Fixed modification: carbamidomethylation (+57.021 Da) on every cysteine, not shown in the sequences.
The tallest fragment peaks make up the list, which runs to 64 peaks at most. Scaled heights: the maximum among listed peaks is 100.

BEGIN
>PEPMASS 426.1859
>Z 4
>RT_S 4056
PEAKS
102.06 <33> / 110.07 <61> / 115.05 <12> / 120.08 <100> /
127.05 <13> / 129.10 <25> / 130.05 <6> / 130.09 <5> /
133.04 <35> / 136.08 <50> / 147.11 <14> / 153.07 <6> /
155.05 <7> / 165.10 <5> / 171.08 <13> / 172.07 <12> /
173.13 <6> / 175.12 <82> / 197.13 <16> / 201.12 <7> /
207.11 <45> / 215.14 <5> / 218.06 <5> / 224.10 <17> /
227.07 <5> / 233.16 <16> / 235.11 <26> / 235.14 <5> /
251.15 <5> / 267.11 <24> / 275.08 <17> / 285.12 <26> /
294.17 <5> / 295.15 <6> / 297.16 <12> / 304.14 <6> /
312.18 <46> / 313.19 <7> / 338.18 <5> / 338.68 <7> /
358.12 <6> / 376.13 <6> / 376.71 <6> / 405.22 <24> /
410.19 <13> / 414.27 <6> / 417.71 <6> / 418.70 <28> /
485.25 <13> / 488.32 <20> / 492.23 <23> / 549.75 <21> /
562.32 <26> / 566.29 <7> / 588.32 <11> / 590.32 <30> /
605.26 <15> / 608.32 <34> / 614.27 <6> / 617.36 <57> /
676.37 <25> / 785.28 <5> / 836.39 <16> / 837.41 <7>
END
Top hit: GGCTVEDFCNHIHR
Probability correct: 99%
Modifications: only the fixed ones
Molecular formula: C69H104N24O23S2
Calculated mass: 1700.7148 Da
Mass error: -0.2 ppm
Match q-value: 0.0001
Source protein: Developmentally-regulated GTP-binding protein (SHCRBa_032_N13_F_120, A0A059Q004)
Observed mass: 1700.714 Da
Order taken from the database: H11-I12
Peak identities: 102.06 immonium E; 110.07 immonium H; 115.05 b2; 120.08 immonium F; 133.04 immonium C(cam); 173.13 TV-CO internal; 175.12 y1; 201.12 TV internal; 218.06 GC internal; 251.15 HI internal; 275.08 b3; 295.15 y2-NH3; 312.18 y2; 338.68 y5^2+; 358.12 b4-H2O; 376.13 b4; 410.19 y6-NH3^2+; 418.70 y6^2+; 492.23 y7^2+; 549.75 y8^2+; 562.32 y4; 605.26 y9-H2O^2+; 614.27 y9^2+; 676.37 y5; 836.39 y6

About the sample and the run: The digestion used trypsin. Instrument | Q Exactive.